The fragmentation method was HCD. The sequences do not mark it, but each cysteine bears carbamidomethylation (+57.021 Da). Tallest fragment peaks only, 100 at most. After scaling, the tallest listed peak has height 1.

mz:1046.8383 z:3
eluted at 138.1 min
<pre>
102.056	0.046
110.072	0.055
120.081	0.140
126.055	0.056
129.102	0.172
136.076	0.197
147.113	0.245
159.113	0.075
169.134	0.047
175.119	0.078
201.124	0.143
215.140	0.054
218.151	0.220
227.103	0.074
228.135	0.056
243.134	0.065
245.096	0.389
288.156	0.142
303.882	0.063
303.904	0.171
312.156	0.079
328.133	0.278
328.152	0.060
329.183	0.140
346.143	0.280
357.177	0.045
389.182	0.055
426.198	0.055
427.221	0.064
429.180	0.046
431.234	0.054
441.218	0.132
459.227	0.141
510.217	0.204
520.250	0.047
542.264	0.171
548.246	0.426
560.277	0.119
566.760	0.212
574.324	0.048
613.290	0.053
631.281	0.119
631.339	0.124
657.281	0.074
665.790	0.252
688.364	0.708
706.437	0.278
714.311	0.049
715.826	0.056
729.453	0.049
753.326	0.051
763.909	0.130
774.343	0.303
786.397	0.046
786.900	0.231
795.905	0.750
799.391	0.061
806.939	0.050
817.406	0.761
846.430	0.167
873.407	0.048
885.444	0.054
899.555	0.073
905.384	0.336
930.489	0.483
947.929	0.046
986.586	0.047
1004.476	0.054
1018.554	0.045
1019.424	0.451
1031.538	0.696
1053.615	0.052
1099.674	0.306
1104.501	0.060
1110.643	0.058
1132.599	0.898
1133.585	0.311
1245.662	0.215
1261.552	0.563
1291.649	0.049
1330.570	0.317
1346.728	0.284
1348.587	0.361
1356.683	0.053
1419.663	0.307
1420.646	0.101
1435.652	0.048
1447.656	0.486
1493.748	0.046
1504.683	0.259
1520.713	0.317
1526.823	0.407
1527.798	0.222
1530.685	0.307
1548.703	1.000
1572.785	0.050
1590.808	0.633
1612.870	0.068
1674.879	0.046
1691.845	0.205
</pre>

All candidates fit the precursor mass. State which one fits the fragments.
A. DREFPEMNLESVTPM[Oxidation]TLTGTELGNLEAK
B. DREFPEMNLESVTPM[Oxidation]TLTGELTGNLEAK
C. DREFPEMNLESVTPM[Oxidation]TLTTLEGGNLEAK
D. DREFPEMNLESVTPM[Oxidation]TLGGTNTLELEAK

C, namely DREFPEMNLESVTPM[Oxidation]TLTTLEGGNLEAK. Matching b and y ions: 24 for A, 24 for B, 26 for C and 22 for D.

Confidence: very high
Assigned peaks: imm(E) (102.056), imm(F) (120.081), y1-18 (129.102), y1 (147.113), y2-17 (201.124), internal TL (215.140), y2 (218.151), internal PE (227.103), internal NL (228.135), internal LE (243.134), internal PM[Oxidation] (245.096), internal SVT (288.156), internal TPM[Oxidation]-18 (328.133), y3-18 (329.183), internal TPM[Oxidation] (346.143), internal NLE (357.177), internal PM[Oxidation]TL (459.227), b8^2 (510.217), a4 (520.250), b4 (548.246), internal PM[Oxidation]TLT (560.277), b9^2 (566.760), y5 (574.324), b10^2 (631.281), y6 (631.339), b11-18^2 (665.790), y7 (688.364), internal PEMNLE (714.311), y15-64^2 (763.909), b6 (774.343), y15-18^2 (786.900), y15^2 (795.905), y8-18 (799.391), y8 (817.406), y16^2 (846.430), b7 (905.384), y9 (930.489), b8 (1019.424), y10 (1031.538), y12 (1245.662), b10 (1261.552), b11-18 (1330.570), y13 (1346.728), b11 (1348.587), a12 (1419.663), b12 (1447.656), y14 (1493.748), a13 (1520.713), b13-18 (1530.685), b13 (1548.703), y15-18 (1572.785), y15 (1590.808), y16 (1691.845)